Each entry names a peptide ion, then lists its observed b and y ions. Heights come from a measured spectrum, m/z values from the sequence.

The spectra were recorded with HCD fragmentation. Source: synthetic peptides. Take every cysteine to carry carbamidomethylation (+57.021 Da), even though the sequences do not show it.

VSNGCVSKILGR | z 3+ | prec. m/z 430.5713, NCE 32
175.119	17 (y1)
187.108	19 (b2)
232.140	27 (y2)
293.705	2 (y5++)
337.221	4 (y6++)
345.224	41 (y3)
386.756	7 (y7++)
458.309	44 (y4)
466.771	18 (y8++)
495.282	51 (y9++)
518.203	2 (b5)
552.303	40 (y10++)
558.298	5 (b11++)
586.404	25 (y5)
595.819	84 (y11++)
673.436	100 (y6)
772.504	47 (y7)
932.535	13 (y8)
989.556	20 (y9)

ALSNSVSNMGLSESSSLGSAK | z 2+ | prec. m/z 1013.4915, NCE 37
147.113	27 (y1)
185.128	56 (b2)
218.150	24 (y2)
272.160	19 (b3)
305.182	30 (y3)
362.203	100 (y4)
386.203	10 (b4)
473.235	13 (b5)
475.287	53 (y5)
562.320	57 (y6)
649.352	47 (y7)
736.384	71 (y8)
865.426	25 (y9)
952.458	70 (y10)
1065.542	22 (y11)
1122.564	94 (y12)
1253.604	22 (y13)
1367.647	16 (y14)
1454.679	48 (y15)

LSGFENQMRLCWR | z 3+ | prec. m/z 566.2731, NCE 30
175.119	4 (y1)
201.123	10 (b2)
361.198	1 (y2)
461.231	3 (y6++)
521.229	1 (y3)
525.260	1 (y7++)
582.282	10 (y8++)
634.313	2 (y4)
646.803	16 (y9++)
720.337	10 (y10++)
748.848	84 (y11++)
792.364	100 (y12++)

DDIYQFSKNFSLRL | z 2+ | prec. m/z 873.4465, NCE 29
231.061	18 (b2)
288.203	12 (y2)
344.145	100 (b3)
488.319	18 (y4)
507.209	29 (b4)
556.317	6 (y9++)
620.346	29 (y10++)
635.267	18 (b5)
635.388	18 (y5)
701.878	88 (y11++)
749.430	47 (y6)
758.420	65 (y12++)
782.336	12 (b6)
807.899	18 (b13++)
815.933	24 (y13++)
877.525	29 (y7)
964.557	94 (y8)
1111.626	94 (y9)
1239.684	47 (y10)
1402.748	18 (y11)

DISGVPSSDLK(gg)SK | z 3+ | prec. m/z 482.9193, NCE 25
147.113	5 (y1)
229.118	21 (b2)
316.150	3 (b3)
373.172	5 (b4)
472.240	6 (b5)
476.283	5 (y3)
488.259	100 (y8++)
537.793	4 (y9++)
589.367	4 (y4)
609.820	2 (y11++)
704.394	4 (y5)
791.426	9 (y6)
878.458	11 (y7)
975.511	23 (y8)

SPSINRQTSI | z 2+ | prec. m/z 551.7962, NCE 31
132.102	10 (y1)
185.092	40 (b2)
219.134	20 (y2)
272.124	17 (b3)
385.208	6 (b4)
392.209	7 (b7++)
442.733	11 (b8++)
486.249	5 (b9++)
508.280	45 (y9++)
604.341	12 (y5)
655.352	5 (b6)
718.384	76 (y6)
783.411	8 (b7)
831.468	37 (y7)
884.458	15 (b8)
918.500	100 (y8)
971.490	6 (b9)
1015.553	5 (y9)

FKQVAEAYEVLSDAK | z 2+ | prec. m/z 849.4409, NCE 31
147.113	23 (y1)
218.150	50 (y2)
276.171	19 (b2)
333.177	23 (y3)
404.229	25 (b3)
420.209	42 (y4)
503.298	31 (b4)
533.293	41 (y5)
574.335	19 (b5)
583.298	6 (b10++)
632.361	28 (y6)
703.377	16 (b6)
761.404	19 (y7)
774.414	20 (b7)
776.388	8 (b14++)
924.467	39 (y8)
937.478	8 (b8)
995.504	51 (y9)
1066.520	34 (b9)
1124.547	43 (y10)
1165.589	30 (b10)
1195.584	100 (y11)
1278.673	9 (b11)
1294.652	59 (y12)
1365.705	6 (b12)
1422.711	32 (y13)
1480.732	10 (b13)